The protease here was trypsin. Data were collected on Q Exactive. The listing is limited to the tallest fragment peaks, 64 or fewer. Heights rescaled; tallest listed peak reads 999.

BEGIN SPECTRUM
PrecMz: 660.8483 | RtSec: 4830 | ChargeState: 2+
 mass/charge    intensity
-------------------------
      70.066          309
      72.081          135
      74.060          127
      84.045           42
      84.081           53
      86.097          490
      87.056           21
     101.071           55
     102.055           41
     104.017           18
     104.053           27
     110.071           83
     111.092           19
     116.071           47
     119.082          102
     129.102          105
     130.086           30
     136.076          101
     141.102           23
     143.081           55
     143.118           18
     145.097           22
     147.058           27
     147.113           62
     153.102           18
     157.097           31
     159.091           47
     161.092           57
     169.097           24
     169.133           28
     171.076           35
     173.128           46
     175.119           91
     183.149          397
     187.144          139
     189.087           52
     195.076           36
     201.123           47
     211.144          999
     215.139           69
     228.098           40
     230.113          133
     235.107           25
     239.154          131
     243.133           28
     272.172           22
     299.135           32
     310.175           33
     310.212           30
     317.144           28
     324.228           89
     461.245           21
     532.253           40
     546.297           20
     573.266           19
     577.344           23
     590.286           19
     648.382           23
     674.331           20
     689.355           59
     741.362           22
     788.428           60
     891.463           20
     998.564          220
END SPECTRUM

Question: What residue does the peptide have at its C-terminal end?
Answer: Arginine, R.

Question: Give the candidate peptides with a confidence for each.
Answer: TQSLNEAFAALR, probability 0.99

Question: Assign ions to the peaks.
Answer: a1+ = 74.060 | immonium E-H2O = 84.045 | immonium L/I = 86.097 | immonium N = 87.056 | immonium Q = 101.071 | immonium E = 102.055 | y1+ = 175.119 | b2+ = 230.113 | b3-H2O+ = 299.135 | b3+ = 317.144 | y10++ = 546.297 | y5+ = 577.344 | y6+ = 648.382 | y8+ = 891.463